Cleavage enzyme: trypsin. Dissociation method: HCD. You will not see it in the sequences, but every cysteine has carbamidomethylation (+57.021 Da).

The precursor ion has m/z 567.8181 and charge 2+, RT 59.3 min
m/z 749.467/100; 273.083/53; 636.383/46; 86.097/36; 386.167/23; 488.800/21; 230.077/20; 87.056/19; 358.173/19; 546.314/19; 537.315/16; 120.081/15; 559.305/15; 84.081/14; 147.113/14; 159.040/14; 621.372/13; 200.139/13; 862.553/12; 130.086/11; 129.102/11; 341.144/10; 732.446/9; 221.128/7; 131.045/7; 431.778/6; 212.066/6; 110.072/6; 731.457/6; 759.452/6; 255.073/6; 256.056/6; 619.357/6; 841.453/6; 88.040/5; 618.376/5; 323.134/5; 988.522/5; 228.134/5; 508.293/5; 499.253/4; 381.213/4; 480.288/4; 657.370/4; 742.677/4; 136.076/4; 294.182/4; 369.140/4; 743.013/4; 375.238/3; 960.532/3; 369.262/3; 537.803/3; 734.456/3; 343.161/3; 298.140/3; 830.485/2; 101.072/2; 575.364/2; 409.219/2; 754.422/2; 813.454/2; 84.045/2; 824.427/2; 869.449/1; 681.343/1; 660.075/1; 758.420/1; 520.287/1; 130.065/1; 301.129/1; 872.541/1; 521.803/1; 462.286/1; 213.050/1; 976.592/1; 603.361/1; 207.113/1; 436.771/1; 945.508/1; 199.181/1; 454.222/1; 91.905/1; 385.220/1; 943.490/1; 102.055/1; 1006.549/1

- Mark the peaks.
  84.081	immonium K-NH3
86.097	immonium L/I
87.056	immonium N
88.040	immonium D
120.081	immonium F
129.102	y1-H2O
130.086	y1-NH3
131.045	a1
147.113	y1
159.040	b1
200.139	internal NI-CO
228.134	internal NI
255.073	b2-H2O
256.056	b2-NH3
273.083	b2
294.182	y2
358.173	a3
369.140	b3-NH3
369.262	internal LVR
375.238	y6^2+
381.213	y3
386.167	b3
431.778	y7^2+
480.288	y8-NH3^2+
488.800	y8^2+
499.253	b4
520.287	y4-NH3
537.315	y4
559.305	prec-NH3^2+
618.376	y5-H2O
619.357	y5-NH3
636.383	y5
731.457	y6-H2O
732.446	y6-NH3
749.467	y6
754.422	b6
813.454	a7
824.427	b7-NH3
841.453	b7
862.553	y7
960.532	a8
976.592	y8
988.522	b8

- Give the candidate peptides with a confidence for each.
  [+43.0058]-DNILVRSFK
ID confidence: 99%
Other candidates: none close

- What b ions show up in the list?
  b1, b2, b3, b4, b6, b7 and b8.

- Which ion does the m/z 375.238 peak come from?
  m/z 375.238 is labelled y6^2+, which refers to the last 6 residues (LVRSFK), charge 2+.

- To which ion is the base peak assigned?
  Identity of m/z 749.467: y6 - the last 6 residues (LVRSFK), charge 1+.